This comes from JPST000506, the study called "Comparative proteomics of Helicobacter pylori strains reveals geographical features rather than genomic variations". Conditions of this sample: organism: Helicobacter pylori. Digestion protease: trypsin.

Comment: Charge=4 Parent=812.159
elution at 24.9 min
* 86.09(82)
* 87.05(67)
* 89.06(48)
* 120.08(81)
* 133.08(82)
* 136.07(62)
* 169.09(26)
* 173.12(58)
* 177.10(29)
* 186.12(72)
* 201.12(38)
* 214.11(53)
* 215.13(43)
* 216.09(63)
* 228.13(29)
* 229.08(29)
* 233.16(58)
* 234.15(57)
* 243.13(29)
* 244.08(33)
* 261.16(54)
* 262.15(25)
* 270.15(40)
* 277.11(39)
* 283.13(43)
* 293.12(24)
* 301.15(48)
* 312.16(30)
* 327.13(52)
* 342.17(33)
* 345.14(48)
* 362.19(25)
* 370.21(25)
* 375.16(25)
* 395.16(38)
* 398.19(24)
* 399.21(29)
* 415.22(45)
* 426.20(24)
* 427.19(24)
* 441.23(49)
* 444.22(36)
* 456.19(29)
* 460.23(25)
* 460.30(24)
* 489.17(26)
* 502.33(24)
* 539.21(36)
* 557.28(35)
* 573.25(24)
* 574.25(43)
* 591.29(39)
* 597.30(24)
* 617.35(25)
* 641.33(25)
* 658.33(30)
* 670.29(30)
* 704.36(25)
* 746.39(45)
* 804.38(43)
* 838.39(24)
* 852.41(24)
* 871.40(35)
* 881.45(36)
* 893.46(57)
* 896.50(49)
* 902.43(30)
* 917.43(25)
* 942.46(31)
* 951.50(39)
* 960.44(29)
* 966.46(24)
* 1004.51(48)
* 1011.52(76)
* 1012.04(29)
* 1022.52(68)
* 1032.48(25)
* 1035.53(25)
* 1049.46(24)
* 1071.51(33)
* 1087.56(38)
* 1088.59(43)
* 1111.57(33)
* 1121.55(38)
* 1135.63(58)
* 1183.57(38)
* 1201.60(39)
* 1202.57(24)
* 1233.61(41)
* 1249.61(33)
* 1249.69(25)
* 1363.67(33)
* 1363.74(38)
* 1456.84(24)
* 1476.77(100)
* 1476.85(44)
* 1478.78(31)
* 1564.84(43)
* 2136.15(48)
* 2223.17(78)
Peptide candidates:
* FLTAQNYNNIFENTVLNNLEFEDNLKK, probability 0.90
Modified residues: none | Elemental formula: C146H221N37O47 | Cleavages seen: 13 of 26
Labelled peaks: 1476.77 [y(12)]; 86.09 [imm(L/I)]; 120.08 [imm(F)]; 1022.52 [y(8)]; 87.05 [imm(N)]; 136.07 [imm(Y)]; 1135.63 [y(9)]; 233.16 [a(2)]; 893.46 [y(7)]; 261.16 [b(2)]; 301.15 [internal TAQ]; 1004.51 [y(8)-H2O]; 415.22 [b(4)-H2O]; 746.39 [y(6)]; 283.13 [internal TAQ-H2O]; 951.50 [y(16)-H2O++]; 342.17 [internal NNI]; 1249.61 [y(10)]; 1363.67 [y(11)]; 658.33 [b(6)-NH3]; 960.44 [y(16)++]; 362.19 [b(3)]; 617.35 [y(5)]; 1049.46 [b(9)-NH3]; 838.39 [b(7)]; 502.33 [y(4)]